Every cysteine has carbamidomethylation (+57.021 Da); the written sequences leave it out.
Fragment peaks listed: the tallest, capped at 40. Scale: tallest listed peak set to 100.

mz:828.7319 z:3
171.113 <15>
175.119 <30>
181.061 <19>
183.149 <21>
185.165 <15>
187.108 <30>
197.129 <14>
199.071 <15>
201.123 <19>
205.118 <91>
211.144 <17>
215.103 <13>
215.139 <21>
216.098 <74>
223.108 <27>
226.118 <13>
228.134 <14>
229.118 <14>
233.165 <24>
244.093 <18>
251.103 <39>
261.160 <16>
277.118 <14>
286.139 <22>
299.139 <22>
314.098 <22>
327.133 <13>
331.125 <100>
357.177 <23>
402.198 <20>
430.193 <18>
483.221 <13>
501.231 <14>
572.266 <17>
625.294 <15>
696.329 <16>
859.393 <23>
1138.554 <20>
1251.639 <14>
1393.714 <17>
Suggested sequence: SQDVAAINTAVHPLEFEMYYSV (confidence 90%)
Elemental formula: C112H166N26O36S
Calculated mass: 2483.1679 Da
Intensity explained: 70%
Cleavages seen: 6 of 21
Observed mass: 2483.174 Da
Fragment matches:
205.118  y2
216.098  b2
331.125  b3
430.193  b4
501.231  b5
572.266  b6
187.108  y2-H2O
199.071  b2-NH3
314.098  b3-NH3
483.221  b5-H2O
402.198  a4
171.113  VA internal
183.149  PL-CO internal
211.144  PL internal
215.103  DV internal
223.108  YS-CO internal
228.134  IN internal
244.093  QD internal
251.103  YS internal
277.118  EF internal
286.139  DVA internal
299.139  YY-CO internal
327.133  YY internal
357.177  DVAA internal

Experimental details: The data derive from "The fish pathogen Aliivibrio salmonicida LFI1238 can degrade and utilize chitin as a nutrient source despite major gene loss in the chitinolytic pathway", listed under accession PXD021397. The biological material was derived from Aliivibrio salmonicida LFI1238. Sample details: strain: LFI1238; medium: minimal medium with 1% beta-chitin as sole carbon source; time: mid-exponential phase. Peptides were generated by digestion with trypsin. Acquired on Q Exactive with HCD.